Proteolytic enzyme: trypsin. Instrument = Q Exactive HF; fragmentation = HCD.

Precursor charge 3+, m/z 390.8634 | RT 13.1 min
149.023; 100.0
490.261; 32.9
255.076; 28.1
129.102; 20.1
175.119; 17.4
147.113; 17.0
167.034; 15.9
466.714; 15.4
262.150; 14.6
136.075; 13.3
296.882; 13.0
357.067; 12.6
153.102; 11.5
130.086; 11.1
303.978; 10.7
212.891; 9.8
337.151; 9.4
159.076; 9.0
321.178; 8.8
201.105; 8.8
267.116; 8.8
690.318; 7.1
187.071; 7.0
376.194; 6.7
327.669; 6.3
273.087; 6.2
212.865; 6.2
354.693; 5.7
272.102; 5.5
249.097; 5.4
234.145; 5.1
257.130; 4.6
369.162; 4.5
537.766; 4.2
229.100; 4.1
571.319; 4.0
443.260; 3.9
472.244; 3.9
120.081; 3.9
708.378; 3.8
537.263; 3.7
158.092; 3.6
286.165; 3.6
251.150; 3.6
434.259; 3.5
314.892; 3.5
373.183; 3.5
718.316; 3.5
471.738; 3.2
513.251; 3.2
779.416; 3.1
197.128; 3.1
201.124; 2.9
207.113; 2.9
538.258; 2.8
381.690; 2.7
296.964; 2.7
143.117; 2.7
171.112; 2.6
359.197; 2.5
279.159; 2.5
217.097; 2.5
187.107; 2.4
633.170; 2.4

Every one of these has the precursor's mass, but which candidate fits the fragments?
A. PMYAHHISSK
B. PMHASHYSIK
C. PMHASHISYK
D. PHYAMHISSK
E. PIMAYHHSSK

PMYAHHISSK, option A.

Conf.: 99%
Identified fragments: 129.102 = y1-18, 130.086 = y1-17, 136.075 = Y immonium, 147.113 = y1, 201.105 = a2, 229.100 = b2, 234.145 = y2, 286.165 = y5^2, 321.178 = y3, 354.693 = y6^2, 369.162 = b6^2, 434.259 = y4, 471.738 = y8^2, 537.263 = y9^2, 537.766 = y9^2 M+1, 571.319 = y5, 708.378 = y6, 779.416 = y7